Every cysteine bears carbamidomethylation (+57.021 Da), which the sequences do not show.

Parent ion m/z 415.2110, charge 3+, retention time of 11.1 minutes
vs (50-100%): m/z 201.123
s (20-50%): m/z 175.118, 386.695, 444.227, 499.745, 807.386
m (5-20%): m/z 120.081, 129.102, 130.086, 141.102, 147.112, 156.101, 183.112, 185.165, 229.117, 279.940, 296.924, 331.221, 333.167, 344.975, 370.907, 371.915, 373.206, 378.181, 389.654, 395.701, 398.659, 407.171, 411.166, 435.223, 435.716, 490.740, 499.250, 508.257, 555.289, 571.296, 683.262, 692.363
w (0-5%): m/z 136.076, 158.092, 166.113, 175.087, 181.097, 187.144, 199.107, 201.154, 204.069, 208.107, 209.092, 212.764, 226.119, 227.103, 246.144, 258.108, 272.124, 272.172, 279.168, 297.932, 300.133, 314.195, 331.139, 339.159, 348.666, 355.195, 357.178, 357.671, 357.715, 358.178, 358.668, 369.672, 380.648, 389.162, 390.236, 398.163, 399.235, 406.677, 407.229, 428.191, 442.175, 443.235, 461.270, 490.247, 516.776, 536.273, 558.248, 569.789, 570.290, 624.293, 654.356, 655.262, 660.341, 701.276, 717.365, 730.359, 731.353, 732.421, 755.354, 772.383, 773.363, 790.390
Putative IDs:
1. DIQPW[Oxidation]QERR | low
Measured neutral mass: 1242.611 Da
What each peak is: 158.092: y1-NH3, 166.113: y2++, 175.118: y1, 201.123: a2, 226.119: int QP, 229.117: b2, 258.108: int QE, 300.133: int PW[Oxidation], 314.195: y2-NH3, 331.139: int W[Oxidation]Q, 331.221: y2, 357.178: b3, 386.695: y5-H2O++, 395.701: y5++, 428.191: int QPW[Oxidation], 435.223: y6-H2O++, 435.716: y6-NH3++, 443.235: y3-NH3, 444.227: y6++, 499.250: y7-H2O++, 499.745: y7-NH3++, 508.257: y7++, 571.296: y4-NH3, 772.383: y5-H2O, 773.363: y5-NH3, 790.390: y5

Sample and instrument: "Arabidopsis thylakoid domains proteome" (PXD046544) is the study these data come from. Sample source (organism): Arabidopsis thaliana. The sample: strain: Col-0; genotype: wild type; material: thylakoid grana fraction. Protease: trypsin. Which instrument and fragmentation? Q Exactive and HCD.